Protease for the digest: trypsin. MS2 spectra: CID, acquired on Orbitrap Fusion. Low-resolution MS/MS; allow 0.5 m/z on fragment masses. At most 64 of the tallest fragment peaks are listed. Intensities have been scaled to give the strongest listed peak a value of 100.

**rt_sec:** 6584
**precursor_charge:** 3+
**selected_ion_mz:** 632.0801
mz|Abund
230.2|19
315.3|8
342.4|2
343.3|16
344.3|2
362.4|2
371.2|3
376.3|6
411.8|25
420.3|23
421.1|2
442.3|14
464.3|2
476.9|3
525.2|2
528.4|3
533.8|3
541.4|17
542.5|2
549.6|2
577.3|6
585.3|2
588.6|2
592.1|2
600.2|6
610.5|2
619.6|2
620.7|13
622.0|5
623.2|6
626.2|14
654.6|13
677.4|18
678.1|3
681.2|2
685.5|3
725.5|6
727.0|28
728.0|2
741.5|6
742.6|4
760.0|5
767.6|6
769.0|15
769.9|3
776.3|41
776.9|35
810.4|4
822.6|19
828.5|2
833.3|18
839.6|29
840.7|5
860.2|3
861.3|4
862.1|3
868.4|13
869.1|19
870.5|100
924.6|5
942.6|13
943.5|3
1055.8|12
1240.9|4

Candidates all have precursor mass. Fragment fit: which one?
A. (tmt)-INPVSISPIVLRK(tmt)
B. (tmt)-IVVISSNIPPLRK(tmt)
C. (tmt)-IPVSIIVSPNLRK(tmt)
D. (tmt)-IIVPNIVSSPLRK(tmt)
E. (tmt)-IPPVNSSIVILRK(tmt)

Choose B, (tmt)-IVVISSNIPPLRK(tmt). How many b and y ions match? 4 for A, 21 for B, 8 for C, 6 for D and 6 for E.

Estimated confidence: 0.99
Fragment annotation: 315.3 [a(1)]; 343.3 [b(1)]; 376.3 [y(1)]; 420.3 [y(5)++]; 442.3 [b(2)]; 476.9 [y(6)++]; 528.4 [b(8)++]; 533.8 [y(7)++]; 541.4 [b(3)]; 542.5 [b(3) 13C]; 620.7 [y(9)++]; 626.2 [prec-H2O+++]; 654.6 [b(4)]; 677.4 [y(10)++]; 725.5 [y(4)-NH3]; 727.0 [y(11)++]; 741.5 [b(5)]; 760.0 [b(12)++]; 767.6 [y(12)-H2O++]; 776.3 [y(12)++]; 822.6 [y(5)-NH3]; 828.5 [b(6)]; 839.6 [y(5)]; 840.7 [y(5) 13C]; 924.6 [b(7)-H2O]; 942.6 [b(7)]; 943.5 [b(7) 13C]; 1055.8 [b(8)]; 1240.9 [y(9)]